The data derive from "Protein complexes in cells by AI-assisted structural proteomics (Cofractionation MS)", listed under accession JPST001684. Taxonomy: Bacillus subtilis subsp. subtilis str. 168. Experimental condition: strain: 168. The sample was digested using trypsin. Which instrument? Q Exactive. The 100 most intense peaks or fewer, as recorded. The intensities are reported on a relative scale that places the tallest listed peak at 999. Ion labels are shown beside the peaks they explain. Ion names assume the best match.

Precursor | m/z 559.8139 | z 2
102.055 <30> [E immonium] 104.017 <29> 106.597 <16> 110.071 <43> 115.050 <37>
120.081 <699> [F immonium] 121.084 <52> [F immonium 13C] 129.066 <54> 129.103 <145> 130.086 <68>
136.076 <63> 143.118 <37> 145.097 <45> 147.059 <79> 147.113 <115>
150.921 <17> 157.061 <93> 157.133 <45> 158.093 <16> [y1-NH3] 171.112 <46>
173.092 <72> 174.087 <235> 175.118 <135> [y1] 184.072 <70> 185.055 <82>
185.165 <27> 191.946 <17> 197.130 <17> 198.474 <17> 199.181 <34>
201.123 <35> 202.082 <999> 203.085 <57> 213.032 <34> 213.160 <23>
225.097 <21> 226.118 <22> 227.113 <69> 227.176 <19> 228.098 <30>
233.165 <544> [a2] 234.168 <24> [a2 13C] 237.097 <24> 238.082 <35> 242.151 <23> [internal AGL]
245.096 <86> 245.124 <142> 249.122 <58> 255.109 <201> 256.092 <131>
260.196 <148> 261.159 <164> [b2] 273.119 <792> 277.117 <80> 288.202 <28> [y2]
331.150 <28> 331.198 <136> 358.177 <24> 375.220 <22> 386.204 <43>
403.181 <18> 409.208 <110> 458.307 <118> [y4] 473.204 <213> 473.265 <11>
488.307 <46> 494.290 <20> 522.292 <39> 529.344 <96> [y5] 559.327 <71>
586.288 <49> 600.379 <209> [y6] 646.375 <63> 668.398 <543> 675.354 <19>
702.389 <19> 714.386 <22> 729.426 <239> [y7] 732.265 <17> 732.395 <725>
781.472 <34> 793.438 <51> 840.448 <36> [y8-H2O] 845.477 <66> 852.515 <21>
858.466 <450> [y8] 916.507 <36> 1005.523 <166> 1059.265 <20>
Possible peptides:
1. IFEEAAGLLR (confidence 99%)
Molecular formula: C51H83N13O15 | Precursor error: +0.1 ppm | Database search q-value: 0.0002 | Protein match: ATP phosphoribosyltransferase (hisG, O34520) | Position in protein: 14-23 | Protein's organism: Bacillus subtilis | Measured neutral mass: 1117.613 Da | Order not shown by the fragments: I1-F2, G7-L8